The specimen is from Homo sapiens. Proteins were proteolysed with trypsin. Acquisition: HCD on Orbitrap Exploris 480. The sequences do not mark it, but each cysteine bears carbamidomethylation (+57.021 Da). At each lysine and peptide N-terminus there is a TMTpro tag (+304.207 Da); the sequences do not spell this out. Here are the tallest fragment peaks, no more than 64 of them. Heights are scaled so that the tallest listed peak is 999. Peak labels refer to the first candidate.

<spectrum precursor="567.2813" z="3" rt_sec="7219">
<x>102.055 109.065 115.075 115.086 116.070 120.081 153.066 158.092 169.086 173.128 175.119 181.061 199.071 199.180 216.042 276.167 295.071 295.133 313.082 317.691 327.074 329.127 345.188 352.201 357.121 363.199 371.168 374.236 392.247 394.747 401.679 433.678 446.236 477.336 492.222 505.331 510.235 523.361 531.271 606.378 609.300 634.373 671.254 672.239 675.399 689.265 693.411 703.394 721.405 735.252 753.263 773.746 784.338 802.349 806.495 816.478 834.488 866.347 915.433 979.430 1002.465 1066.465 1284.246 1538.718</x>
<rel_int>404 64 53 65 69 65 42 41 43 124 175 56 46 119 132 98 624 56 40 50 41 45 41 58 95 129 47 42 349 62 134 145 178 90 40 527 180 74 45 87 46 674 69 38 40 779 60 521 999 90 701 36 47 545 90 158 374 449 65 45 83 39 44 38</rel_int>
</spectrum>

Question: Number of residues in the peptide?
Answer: Residue count: 11.

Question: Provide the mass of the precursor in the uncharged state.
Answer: Neutral mass: 1698.822 Da; formula: (m/z − 1.00728) × 3.

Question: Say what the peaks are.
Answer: b4 (721.405), y5-CH4SO (689.265), y5 (753.263), b3 (634.373), y6-CH4SO (802.349), b2 (505.331), b4-H2O (703.394), y6 (866.347), E immonium (102.055), b5 (834.488), b1 (392.247), y4 (510.235), y4-CH4SO (446.236), y1 (175.119), b5-H2O (816.478), y6^2+ (433.678), y6-CH4SO^2+ (401.679), Y(ph) immonium (216.042), y3 (363.199), y2 (276.167), internal-IY(ph) (357.121), a2 (477.336), a5 (806.495), y5-H2O (735.252), a3 (606.378), y8-CH4SO (1002.465), y7-CH4SO (915.433), a4 (693.411), y7 (979.430), internal-IY(ph)-CO (329.127), y3-H2O (345.188), y1-NH3 (158.092), y4-H2O (492.222), y8 (1066.465)

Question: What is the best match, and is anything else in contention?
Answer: SLESLIY(ph)M(ox)STR (0.99)

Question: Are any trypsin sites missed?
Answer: No.